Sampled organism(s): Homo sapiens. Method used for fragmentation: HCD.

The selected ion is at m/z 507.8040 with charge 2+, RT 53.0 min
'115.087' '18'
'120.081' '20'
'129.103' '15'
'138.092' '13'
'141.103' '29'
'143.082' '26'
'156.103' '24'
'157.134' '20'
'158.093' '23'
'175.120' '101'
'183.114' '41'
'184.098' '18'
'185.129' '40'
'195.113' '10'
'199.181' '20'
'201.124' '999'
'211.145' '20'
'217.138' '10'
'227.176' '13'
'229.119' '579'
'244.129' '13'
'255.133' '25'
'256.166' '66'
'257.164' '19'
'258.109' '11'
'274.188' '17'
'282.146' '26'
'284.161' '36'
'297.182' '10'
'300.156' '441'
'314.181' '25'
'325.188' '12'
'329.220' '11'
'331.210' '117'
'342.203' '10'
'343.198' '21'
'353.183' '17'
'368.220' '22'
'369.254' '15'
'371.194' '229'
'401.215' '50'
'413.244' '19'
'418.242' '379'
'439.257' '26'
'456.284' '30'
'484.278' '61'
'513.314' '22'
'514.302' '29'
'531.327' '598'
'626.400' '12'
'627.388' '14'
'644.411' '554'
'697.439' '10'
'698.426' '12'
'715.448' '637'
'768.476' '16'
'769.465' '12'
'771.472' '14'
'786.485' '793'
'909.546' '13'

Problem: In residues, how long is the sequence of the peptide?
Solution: 10 amino acid residues.

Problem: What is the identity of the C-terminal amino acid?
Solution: It is arginine (R).

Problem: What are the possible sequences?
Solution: DLAALLSGVR
Confidence: 0.99

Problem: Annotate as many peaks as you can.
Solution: y1 +R 175.12 | y2 +V 274.19 | y3 +G 331.21 | y4 +S 418.24 | y5 +L 531.33 | y6 +L 644.41 | y7 +A 715.45 | y8 +A 786.49 | b2 +DL 229.12 | b3 +A 300.16 | b4 +A 371.19 | b5 +L 484.28 | y1-NH3 158.09 | y2-NH3 257.16 | y3-NH3 314.18 | y4-NH3 401.22 | y5-H2O 513.31 | y5-NH3 514.30 | y6-H2O 626.40 | y6-NH3 627.39 | y7-H2O 697.44 | y7-NH3 698.43 | y8-H2O 768.48 | y8-NH3 769.47 | b3-H2O 282.15 | b4-H2O 353.18 | a2 201.12 | a4 343.20 | a5 456.28 | internal AA-CO 115.09 | internal AA 143.08 | internal LA-CO 157.13 | internal LA 185.13 | internal LL-CO 199.18 | internal LL 227.18 | internal SGV 244.13 | internal LAA 256.17 | internal LAAL 369.25

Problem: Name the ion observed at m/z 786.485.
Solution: The peak at m/z 786.485 comes from y8, that is, the last 8 residues (AALLSGVR), charge 1+.

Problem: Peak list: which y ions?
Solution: y1, y2, y3, y4, y5, y6, y7 and y8.

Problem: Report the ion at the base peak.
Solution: m/z 201.124, ion a2, the first 2 residues (DL), charge 1+, minus CO.

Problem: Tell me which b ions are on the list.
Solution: b2, b3, b4 and b5.